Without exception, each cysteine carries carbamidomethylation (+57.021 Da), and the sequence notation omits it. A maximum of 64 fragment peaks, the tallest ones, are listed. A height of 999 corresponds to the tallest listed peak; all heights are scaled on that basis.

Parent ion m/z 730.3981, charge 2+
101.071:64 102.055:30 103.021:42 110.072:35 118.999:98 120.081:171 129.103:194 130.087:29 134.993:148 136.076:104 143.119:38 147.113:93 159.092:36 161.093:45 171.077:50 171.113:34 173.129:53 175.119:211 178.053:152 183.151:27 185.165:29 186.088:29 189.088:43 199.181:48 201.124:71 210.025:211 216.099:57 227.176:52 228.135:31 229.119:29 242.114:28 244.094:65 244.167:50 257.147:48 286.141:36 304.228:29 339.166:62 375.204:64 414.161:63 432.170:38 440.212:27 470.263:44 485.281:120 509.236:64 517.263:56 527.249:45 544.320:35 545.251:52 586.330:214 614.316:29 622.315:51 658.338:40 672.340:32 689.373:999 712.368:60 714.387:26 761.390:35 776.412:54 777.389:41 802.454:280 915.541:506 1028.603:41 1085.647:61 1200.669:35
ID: STADGILIPGGFGVR
Estimated probability: 0.99
Mods: none; Elemental formula: C65H106N18O20; Calculated mass: 1458.7831 Da; Precursor error: -1.0 ppm; Share of listed intensity explained: 53%; Backbone bonds with an ion: 8 of 14; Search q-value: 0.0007; Protein's organism: Saccharomyces cerevisiae; Cleavage: one end was not made by the enzyme
Assignments:
- y1, 175.119
- y7, 689.373
- y8, 802.454
- y9, 915.541
- y11, 1085.647
- y12, 1200.669
- b2, 189.088
- b5, 432.170
- b6, 545.251
- b7, 658.338
- y7-NH3, 672.340
- b2-H2O, 171.077
- b3-H2O, 242.114
- b5-H2O, 414.161
- b6-H2O, 527.249
- a2, 161.093
- a6, 517.263
- internal GI-CO, 143.119
- internal GI, 171.113
- internal IL-CO, 199.181
- internal IL, 227.176
- internal ADG, 244.094
- internal DGI, 286.141
- immonium F, 120.081

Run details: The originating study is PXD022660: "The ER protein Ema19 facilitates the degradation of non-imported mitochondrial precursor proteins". Species in the dataset: Chlamydomonas reinhardtii and Saccharomyces cerevisiae. Experimental condition: material: cell lysate; medium: full medium with 2% glucose; extract: GFP-Trap co-immunoprecipitation, on-bead tryptic digest. Cleavage enzyme: trypsin. The peptides were measured on Q Exactive HF. Multiply charged fragments may be listed at their singly charged m/z, since the data were charge-deconvoluted.